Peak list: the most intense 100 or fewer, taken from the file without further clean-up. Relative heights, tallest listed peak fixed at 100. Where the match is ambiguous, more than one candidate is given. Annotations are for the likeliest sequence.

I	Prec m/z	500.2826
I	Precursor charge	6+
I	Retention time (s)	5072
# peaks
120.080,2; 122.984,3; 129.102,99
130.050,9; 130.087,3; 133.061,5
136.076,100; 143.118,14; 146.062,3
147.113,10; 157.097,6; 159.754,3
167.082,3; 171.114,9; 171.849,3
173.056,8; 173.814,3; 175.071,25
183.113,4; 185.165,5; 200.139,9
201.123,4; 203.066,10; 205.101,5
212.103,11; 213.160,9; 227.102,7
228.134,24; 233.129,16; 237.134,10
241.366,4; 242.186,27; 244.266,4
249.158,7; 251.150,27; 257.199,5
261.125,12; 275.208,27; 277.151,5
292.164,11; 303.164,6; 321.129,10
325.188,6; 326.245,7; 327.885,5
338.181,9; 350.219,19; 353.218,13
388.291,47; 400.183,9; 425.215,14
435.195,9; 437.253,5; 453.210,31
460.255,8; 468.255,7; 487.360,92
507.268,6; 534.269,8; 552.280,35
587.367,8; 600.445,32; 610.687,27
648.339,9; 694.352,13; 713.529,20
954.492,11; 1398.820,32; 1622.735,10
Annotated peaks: y1-H2O (129.102), y1-NH3 (130.087), Imm-Y (136.076), y1 (147.113), a2 (175.071), internal SI-H2O (183.113), internal IV-CO (185.165), internal NI-CO (200.139), internal SI (201.123), b2 (203.066), internal PN (212.103), internal IV (213.160), internal PE (227.102), internal NI (228.134), internal PY-CO (233.129), internal HV (237.134), internal LK (242.186), internal IH (251.150), y2-H2O (257.199), internal PY (261.125), y2 (275.208), internal YK (292.164), internal PNI (325.188), internal LIV (326.245), internal SIH (338.181), internal IHV (350.219), y3 (388.291), a4 (425.215), b4-H2O (435.195), internal SIHV (437.253), b4 (453.210), internal KPQN (468.255), y4 (487.360), b5-H2O (534.269), b5 (552.280), y5 (600.445), y15^3 (610.687), internal PQNKPE (694.352), y6 (713.529)
Assignment: DSIHVPNIYKPQNKPEPYYLIVLKK
Estimated confidence: 90%
Molecular formula: C142H222N34O37
Monoisotopic mass: 2995.6535 Da
Error: -0.5 ppm
Explained intensity: 79%
Protein match: Merozoite surface protein 1 (MSP1, Q8I0U8)
Residues the ladder does not order: D1-S2, I3-H4, P6-K10, P11-Y19

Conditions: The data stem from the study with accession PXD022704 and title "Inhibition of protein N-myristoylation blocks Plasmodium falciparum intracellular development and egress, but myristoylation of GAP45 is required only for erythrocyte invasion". Material from Plasmodium falciparum 3D7 was analysed. Saponin-lysed parasites; YnMyr-labelled proteins clicked to AzTB biotin, neutravidin-enriched, reduced, alkylated, on-bead trypsin digested, StageTip desalted; nanoLC C18 50 cm, Q Exactive DDA HCD, label-free quantification. Protease used: trypsin. Source instrument: Q Exactive.